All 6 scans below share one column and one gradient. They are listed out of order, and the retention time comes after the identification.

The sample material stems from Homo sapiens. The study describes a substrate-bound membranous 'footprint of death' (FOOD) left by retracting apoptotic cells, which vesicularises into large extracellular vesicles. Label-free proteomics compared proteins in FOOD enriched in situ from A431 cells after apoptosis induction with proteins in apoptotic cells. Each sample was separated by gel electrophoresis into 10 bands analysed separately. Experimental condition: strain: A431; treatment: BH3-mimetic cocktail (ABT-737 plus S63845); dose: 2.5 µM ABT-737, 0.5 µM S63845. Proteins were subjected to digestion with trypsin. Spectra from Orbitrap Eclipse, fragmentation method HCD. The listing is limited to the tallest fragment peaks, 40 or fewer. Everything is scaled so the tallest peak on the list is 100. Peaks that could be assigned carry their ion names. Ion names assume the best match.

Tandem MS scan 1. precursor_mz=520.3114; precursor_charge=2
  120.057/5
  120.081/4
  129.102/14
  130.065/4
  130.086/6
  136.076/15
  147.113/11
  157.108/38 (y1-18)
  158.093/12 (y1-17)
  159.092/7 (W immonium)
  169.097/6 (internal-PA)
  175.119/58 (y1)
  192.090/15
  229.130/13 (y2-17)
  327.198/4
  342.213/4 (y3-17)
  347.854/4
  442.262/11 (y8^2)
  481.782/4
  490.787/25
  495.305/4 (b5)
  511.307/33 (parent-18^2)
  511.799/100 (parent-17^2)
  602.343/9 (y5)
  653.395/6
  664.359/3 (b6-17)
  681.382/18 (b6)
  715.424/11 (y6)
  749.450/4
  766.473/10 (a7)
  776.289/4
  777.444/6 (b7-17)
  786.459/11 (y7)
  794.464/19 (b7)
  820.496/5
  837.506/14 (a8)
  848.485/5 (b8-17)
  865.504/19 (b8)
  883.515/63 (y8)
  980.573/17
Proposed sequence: RPALGWLAR
Chance of being right: 99%
Elution time: 26.7 minutes

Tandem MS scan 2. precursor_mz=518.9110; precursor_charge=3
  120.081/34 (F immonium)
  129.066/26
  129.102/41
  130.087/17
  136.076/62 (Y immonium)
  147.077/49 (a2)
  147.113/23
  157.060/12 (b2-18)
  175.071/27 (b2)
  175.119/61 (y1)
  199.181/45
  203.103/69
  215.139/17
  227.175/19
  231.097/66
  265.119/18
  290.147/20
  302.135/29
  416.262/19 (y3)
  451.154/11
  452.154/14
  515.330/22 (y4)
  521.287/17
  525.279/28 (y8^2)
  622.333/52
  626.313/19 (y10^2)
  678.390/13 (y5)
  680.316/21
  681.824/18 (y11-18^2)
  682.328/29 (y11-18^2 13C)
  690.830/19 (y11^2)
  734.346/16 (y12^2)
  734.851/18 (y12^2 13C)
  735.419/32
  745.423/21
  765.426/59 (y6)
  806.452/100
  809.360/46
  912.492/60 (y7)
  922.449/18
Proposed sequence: SSESDHFSYVQLR
Chance of being right: 99%
Elution time: 26.4 minutes

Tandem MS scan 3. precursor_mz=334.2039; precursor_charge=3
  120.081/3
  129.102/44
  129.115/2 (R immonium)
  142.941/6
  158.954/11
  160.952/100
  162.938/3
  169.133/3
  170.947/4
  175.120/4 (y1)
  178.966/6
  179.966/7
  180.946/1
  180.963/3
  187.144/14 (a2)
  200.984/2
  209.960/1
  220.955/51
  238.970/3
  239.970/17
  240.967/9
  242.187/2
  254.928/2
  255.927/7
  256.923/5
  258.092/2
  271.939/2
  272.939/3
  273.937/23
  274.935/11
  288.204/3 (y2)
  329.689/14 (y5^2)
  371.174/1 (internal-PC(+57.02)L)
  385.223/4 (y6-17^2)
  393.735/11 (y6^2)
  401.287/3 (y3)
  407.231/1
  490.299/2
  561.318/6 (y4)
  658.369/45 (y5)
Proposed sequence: TLKPC(+57.02)LLR
Chance of being right: 99%
Elution time: 23.0 minutes

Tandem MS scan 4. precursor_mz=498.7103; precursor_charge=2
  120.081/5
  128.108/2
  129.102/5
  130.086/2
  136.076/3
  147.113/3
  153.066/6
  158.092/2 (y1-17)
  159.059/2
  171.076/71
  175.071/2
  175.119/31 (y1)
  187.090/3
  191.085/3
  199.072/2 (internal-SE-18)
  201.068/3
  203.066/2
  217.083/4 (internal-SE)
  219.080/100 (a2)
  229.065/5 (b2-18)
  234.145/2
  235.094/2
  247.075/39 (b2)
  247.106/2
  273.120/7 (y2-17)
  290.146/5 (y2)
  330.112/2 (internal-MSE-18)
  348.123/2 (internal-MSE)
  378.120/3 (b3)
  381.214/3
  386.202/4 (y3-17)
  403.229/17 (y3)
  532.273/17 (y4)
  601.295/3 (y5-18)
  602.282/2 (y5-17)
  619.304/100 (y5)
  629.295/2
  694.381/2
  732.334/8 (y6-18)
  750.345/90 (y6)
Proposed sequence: DMMSEIDR
Chance of being right: 99%
Elution time: 29.7 minutes

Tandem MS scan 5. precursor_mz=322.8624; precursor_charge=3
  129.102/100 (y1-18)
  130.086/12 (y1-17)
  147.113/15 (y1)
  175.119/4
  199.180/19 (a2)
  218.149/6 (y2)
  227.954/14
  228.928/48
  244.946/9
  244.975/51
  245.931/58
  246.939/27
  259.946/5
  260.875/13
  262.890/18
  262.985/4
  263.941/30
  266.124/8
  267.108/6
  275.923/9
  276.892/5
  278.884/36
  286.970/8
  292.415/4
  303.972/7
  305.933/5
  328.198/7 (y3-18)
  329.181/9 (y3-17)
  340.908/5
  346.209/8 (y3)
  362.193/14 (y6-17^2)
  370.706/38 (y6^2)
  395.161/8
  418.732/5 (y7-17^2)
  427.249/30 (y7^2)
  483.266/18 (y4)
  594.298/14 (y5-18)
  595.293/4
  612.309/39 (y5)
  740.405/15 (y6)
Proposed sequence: LLKEHQAK
Chance of being right: 99%
Elution time: 14.8 minutes

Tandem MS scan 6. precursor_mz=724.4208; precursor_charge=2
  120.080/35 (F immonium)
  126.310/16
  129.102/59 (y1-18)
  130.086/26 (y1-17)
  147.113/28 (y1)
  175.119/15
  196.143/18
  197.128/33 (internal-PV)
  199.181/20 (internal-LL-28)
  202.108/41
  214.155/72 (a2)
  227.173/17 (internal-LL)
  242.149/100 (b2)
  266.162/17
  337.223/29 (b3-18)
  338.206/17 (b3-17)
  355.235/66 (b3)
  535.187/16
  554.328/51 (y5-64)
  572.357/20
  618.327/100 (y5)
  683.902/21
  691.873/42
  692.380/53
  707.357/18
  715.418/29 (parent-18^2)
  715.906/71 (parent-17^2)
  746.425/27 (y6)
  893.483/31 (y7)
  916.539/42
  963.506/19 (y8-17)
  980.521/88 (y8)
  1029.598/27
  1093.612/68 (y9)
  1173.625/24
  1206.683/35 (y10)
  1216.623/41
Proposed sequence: QLLLSFKPVM(+15.99)QK
Chance of being right: 99%
Elution time: 29.7 minutes